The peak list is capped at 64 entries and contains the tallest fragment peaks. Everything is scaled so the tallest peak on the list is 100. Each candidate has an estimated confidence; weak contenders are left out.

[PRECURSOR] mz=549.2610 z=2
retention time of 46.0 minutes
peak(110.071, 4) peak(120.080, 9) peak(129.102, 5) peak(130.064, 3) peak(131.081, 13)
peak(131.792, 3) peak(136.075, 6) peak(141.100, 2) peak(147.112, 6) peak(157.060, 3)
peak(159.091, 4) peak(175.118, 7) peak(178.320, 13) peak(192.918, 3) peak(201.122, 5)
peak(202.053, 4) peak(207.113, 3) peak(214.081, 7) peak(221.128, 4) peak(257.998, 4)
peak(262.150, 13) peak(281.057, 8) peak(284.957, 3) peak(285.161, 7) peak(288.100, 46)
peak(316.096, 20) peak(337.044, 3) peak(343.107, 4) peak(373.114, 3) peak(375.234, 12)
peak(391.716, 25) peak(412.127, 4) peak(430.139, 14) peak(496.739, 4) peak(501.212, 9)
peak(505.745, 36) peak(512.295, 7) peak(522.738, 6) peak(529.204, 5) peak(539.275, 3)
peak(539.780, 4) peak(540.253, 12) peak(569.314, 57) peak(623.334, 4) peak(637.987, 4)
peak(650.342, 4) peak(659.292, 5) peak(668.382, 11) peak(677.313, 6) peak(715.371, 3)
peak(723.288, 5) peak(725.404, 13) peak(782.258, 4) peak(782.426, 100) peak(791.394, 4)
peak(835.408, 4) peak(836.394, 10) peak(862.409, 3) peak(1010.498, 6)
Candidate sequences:
1) SC[Nethylmaleimide]GGVGHLSR (0.99)
Chemical formula: C44H72N16O15S
Calculated monoisotopic mass: 1096.5084 Da
Error: -0.8 ppm
Intensity explained: 71%
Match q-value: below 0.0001
Observed mass: 1096.507 Da
Order not fixed by the main ion series: none
Peak labels: 175.118 y1, 262.150 y2, 375.234 y3, 512.295 y4, 569.314 y5, 285.161 y5++, 668.382 y6, 725.404 y7, 782.426 y8, 391.716 y8++, 505.745 y9++, 316.096 b2, 373.114 b3, 430.139 b4, 529.204 b5, 723.288 b7, 496.739 y9-H2O++, 412.127 b4-H2O, 288.100 a2, 501.212 a5, 540.253 precursor-H2O++, 201.122 internal LS, 343.107 internal C[Nethylmaleimide]GG, 110.071 Imm-H

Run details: Species listed for the study: Yarrowia lipolytica and Rhodotorula toruloides. Sample conditions: strain: IFO0880; material: cells; method: label-free data-dependent acquisition, Orbitrap Fusion Lumos. Digestion: trypsin. Fragmentation | HCD.